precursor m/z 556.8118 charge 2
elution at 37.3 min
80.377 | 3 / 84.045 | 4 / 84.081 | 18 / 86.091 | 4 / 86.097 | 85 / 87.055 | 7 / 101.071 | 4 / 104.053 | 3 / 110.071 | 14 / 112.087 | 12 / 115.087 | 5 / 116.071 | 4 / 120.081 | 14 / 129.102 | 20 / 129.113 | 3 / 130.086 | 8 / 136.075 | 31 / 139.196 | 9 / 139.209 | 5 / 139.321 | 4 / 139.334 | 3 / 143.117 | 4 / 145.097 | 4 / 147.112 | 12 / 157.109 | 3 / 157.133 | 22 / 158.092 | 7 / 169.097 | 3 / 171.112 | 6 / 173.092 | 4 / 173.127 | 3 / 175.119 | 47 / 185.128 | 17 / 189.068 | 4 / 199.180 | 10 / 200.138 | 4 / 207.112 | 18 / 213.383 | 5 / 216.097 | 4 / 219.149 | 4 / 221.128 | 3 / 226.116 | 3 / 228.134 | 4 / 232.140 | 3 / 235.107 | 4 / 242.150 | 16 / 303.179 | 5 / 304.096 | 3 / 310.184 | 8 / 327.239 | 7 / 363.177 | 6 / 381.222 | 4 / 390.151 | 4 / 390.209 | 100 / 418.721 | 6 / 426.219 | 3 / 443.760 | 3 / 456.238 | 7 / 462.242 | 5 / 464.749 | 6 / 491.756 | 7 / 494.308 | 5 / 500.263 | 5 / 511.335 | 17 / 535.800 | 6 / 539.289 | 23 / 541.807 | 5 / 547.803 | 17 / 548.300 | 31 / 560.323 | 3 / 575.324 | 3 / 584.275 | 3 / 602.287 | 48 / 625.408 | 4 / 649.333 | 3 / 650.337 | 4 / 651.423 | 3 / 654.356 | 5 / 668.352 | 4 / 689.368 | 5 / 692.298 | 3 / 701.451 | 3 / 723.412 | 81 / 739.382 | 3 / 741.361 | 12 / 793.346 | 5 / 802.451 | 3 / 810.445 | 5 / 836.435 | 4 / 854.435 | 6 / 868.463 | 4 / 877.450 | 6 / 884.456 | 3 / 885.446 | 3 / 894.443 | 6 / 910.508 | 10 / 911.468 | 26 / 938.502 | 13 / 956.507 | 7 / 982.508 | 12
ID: LAGLRPDSQR
Assignment confidence: very strong, 99%
Modifications: none; Molecular formula: C46H81N17O15; Error: -0.7 ppm; Explained intensity: 61%; Bond coverage: 7 of 9; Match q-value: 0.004; Measured neutral mass: 1111.609 Da; Termini: one end was not made by the enzyme
Assigned peaks: immonium Q-NH3 = 84.045, immonium L/I = 86.097, immonium Q = 101.071, immonium R-NH3 = 112.087, immonium R = 129.113, int(GL-CO) = 143.117, y1-H2O = 157.109, a2 = 157.133, y1-NH3 = 158.092, int(GL) = 171.112, y1 = 175.119, b2 = 185.128, int(SQ) = 216.097, b3 = 242.150, y2 = 303.179, y3 = 390.209, y8-NH3++ = 456.238, y8++ = 464.749, y9-NH3++ = 491.756, b5-NH3 = 494.308, y9++ = 500.263, b5 = 511.335, precursor-H2O++ = 547.803, precursor-NH3++ = 548.300, y5-H2O = 584.275, y5 = 602.287, b7 = 723.412, y6-NH3 = 741.361, b8 = 810.445, a9 = 910.508, y8-NH3 = 911.468, b9 = 938.502, y9-NH3 = 982.508

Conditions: The analysed material came from Maribacter sp. MAR_2009_72. Recorded for this sample: strain: MAR_2009_72 (DSM 29384); material: cells; medium: HaHa_100V with 0.3 g/L casamino acids; treatment: galactose; dose: 2 g/L; time: harvest at OD600 0.25. Protease: trypsin. The instrument was Q Exactive HF, and the fragmentation method was HCD.